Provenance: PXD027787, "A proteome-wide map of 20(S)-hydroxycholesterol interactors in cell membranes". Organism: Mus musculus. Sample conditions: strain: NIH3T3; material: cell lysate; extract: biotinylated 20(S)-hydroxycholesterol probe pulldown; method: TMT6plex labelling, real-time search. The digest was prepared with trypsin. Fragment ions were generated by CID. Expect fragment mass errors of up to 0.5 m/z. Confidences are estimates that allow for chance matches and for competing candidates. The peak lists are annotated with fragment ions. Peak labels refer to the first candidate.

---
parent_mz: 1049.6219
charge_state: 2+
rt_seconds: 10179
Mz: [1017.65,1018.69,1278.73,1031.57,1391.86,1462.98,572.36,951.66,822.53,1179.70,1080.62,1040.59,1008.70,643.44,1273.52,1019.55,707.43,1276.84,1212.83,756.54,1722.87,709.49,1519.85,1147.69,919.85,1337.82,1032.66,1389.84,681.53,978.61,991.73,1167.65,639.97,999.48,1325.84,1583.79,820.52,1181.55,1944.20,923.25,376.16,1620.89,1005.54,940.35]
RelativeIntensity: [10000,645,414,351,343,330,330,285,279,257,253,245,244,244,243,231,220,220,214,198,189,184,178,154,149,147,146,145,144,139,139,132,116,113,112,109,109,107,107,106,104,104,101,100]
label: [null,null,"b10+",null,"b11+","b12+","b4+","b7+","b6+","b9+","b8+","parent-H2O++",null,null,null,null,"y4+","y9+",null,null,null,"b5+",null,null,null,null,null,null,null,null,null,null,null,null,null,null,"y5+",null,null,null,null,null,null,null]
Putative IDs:
  (tmt)-ALTGHLEEVVLAM(ox)LK(tmt), firm
Mods: a TMT 6/10/11-plex tag on the N-terminus, oxidation on M13 and a TMT 6/10/11-plex tag on K15
Elemental formula: C89[13C]8H166N20[15N]2O26S
Mass error: +0.9 ppm
Backbone bonds with an ion: 9 of 14
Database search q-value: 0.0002
From protein: Annexin A1 (Anxa1, P10107)
Order not shown by the fragments: A1-G4, M13-K15